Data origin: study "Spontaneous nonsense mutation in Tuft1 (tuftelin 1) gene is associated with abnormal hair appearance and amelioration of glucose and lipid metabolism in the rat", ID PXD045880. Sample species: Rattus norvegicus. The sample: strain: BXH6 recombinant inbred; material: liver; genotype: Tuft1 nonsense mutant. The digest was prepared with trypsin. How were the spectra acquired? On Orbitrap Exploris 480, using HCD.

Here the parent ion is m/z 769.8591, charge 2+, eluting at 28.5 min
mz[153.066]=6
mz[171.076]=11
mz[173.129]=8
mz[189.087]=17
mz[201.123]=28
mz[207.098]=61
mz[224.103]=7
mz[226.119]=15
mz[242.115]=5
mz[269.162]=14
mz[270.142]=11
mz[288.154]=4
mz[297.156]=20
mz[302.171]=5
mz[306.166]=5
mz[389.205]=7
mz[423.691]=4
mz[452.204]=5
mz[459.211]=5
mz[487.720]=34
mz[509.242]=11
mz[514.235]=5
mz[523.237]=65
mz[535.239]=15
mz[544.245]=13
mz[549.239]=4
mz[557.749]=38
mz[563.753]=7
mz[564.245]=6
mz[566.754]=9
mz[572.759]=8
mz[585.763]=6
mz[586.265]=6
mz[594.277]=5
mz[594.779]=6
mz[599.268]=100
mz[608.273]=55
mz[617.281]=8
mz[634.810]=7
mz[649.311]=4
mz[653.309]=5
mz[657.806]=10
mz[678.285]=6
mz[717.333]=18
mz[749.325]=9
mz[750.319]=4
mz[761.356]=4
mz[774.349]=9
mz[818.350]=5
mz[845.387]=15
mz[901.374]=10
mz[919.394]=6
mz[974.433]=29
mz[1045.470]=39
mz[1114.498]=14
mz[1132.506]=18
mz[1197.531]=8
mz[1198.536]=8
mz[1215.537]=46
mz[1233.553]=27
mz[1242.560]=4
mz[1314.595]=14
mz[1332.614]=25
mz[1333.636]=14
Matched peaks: 173.129 is internal-TV-CO, 189.087 is y2-H2O, 201.123 is internal-TV, 207.098 is y2, 226.119 is b3, 269.162 is a4, 288.154 is y3-H2O, 297.156 is b4, 302.171 is internal-TVT, 306.166 is y3, 389.205 is y4-H2O, 487.720 is b10^2+, 514.235 is b11-H2O^2+, 523.237 is b11^2+, 549.239 is internal-PDHQA, 557.749 is b12-H2O^2+, 566.754 is b12^2+, 608.273 is b13-H2O^2+, 617.281 is b13^2+, 657.806 is b14-H2O^2+, 678.285 is internal-PDHQAE, 717.333 is b15^2+, 774.349 is b8, 845.387 is b9, 974.433 is b10, 1045.470 is b11, 1114.498 is b12-H2O, 1132.506 is b12, 1215.537 is b13-H2O, 1233.553 is b13, 1242.560 is y12, 1314.595 is b14-H2O, 1332.614 is b14
Putative peptide: AGPAPDHQAEASTVTS [very strong]
Modified residues: none
Molecular formula: C63H99N19O26
Precursor error: +1.8 ppm
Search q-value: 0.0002